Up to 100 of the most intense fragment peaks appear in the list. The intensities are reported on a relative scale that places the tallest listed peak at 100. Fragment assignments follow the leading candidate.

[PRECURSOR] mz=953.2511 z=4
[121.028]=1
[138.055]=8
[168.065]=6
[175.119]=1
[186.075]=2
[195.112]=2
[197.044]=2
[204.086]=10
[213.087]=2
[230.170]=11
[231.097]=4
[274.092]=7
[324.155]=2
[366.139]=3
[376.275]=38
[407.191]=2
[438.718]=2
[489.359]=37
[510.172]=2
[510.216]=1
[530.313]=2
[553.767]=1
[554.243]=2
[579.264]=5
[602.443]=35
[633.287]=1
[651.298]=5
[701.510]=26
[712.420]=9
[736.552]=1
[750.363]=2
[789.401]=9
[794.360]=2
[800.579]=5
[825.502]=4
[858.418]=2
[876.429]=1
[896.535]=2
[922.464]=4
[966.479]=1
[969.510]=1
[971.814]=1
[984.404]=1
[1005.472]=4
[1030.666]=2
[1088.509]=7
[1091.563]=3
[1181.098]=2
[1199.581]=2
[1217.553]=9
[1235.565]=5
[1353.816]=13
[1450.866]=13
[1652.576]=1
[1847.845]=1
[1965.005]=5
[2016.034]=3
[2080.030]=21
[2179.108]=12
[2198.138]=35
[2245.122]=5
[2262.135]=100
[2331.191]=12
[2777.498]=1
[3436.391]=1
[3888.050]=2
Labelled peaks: {"376.275": "y1 +K[+229.1629]", "489.359": "y2 +I", "602.443": "y3 +L", "701.510": "y4 +V", "800.579": "y5 +V", "1030.666": "y7 +TE", "1353.816": "y10 +PPE", "1450.866": "y11 +P", "579.264": "b3 +[+229.1629]-DM[+15.9949]S", "789.401": "b5 +PL", "876.429": "b6 +S", "1005.472": "b7 +E", "1235.565": "b9 +TE", "1965.005": "b14", "2080.030": "b15 +D", "2179.108": "b16 +V", "858.418": "b6-H2O", "1088.509": "b8-H2O", "1217.553": "b9-H2O", "2016.034": "b15-CH4SO", "2262.135": "b17-H3PO4", "195.112": "internal-PP", "213.087": "internal-ET-H2O", "231.097": "internal-ET", "324.155": "internal-PPE", "530.313": "internal-GK[+229.1629]D", "554.243": "internal-PPETE", "651.298": "internal-PPPETE", "230.170": "tag ion"}
Proposed sequence: [+229.1629]-DM[+15.9949]SPLSETEMALGK[+229.1629]DVT[+79.9663]PPPETEVVLIK[+229.1629]
Estimated probability: 99%
Runners-up: none close
PTMs: a TMT 6/10/11-plex tag on the N-terminus, oxidation on M2, a TMT 6/10/11-plex tag on K14, phosphorylation on T17 and a TMT 6/10/11-plex tag on K28
Theoretical neutral mass: 3808.9740 Da
Error: +0.3 ppm
Organism: Homo sapiens
Precursor neutral mass: 3808.975 Da
Order not fixed by the main ion series: D1-S3, P4-L5, T8-E9, M10-K14, P19-E21, T22-E23

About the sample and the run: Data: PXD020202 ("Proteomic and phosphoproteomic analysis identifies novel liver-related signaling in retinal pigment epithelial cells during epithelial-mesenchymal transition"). Taxonomy: Homo sapiens. Protein cleavage by trypsin. Spectra from Q Exactive. These are deconvoluted peaks, so an ion of higher charge, the precursor included, can appear at its 1+ m/z.